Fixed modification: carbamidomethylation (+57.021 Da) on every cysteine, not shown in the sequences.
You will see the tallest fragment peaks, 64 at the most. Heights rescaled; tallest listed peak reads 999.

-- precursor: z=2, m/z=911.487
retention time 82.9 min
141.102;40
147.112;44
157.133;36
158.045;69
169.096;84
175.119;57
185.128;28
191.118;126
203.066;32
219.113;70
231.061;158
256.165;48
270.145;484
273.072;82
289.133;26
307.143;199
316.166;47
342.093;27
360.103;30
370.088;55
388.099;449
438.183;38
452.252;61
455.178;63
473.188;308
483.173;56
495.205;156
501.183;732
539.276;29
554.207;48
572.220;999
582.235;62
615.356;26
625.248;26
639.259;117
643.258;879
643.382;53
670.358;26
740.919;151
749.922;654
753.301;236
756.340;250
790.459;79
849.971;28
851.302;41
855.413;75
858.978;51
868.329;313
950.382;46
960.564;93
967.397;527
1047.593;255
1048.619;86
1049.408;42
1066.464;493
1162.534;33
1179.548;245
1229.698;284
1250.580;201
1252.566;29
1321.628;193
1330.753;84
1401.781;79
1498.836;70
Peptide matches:
1. GAFPAMSLSGLFANAVLR (confidence 55%)
Measured neutral mass: 1820.959 Da
Peak assignments:
ion	m/z
y(1)	175.119
y(7)	790.459
y(9)	960.564
y(10)	1047.593
y(12)-H2O	1229.698
y(12)-H2O(2+)	615.356

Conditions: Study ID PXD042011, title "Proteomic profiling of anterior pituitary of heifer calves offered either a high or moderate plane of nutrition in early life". This one is from Bos taurus. Sample conditions: material: anterior pituitary; treatment: high plane of nutrition; time: 21 weeks of age. Digestion: trypsin. Acquired on Q Exactive HF with HCD.